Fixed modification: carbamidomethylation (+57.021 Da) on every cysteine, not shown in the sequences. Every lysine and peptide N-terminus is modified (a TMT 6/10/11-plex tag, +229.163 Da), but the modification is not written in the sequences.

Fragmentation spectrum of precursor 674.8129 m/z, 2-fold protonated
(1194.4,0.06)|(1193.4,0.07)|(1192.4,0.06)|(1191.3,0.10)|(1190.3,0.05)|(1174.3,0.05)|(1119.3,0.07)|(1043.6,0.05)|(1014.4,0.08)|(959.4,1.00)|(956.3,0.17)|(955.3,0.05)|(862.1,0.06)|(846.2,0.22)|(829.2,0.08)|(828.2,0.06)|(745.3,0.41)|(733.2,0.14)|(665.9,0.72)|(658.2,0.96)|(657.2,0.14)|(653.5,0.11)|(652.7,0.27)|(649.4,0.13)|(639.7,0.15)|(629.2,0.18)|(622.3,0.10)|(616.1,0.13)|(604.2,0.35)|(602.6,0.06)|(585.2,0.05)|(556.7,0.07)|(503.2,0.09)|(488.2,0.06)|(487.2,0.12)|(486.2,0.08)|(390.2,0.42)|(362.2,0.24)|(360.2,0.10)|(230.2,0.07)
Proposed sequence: CPEETPACR
ID confidence: 99%
PTMs: only the fixed ones
Molecular formula: C51[13C]4H90N15[15N]O19S2
Theoretical neutral mass: 1347.6114 Da
Error: -0.1 ppm
Matched intensity: 56%
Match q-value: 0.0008
Source protein: GPI ethanolamine phosphate transferase 3, catalytic subunit (Pigo, Q9JJI6)
Precursor neutral mass: 1347.611 Da
Order taken from the database: P6-A7, C8-R9
Peaks accounted for:
| m/z | ion |
|---|---|
| 503.2 | y4+ |
| 604.2 | y5+ |
| 733.2 | y6+ |
| 959.4 | y8+ |
| 390.2 | b1+ |
| 487.2 | b2+ |
| 616.1 | b3+ |
| 745.3 | b4+ |
| 846.2 | b5+ |
| 1014.4 | b7+ |
| 486.2 | y4-NH3+ |
| 828.2 | b5-H2O+ |
| 829.2 | b5-NH3+ |
| 362.2 | a1+ |
| 665.9 | precursor-H2O++ |

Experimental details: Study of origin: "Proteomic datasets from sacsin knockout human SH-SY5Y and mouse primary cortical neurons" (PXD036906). The material is from Mus musculus. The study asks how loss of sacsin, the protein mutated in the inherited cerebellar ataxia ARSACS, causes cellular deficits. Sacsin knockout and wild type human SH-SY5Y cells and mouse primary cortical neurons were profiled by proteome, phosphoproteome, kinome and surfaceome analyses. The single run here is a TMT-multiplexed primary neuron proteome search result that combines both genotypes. Protease for the digest: trypsin. Spectra were acquired by CID fragmentation. Low-resolution MS/MS; allow 0.5 m/z on fragment masses.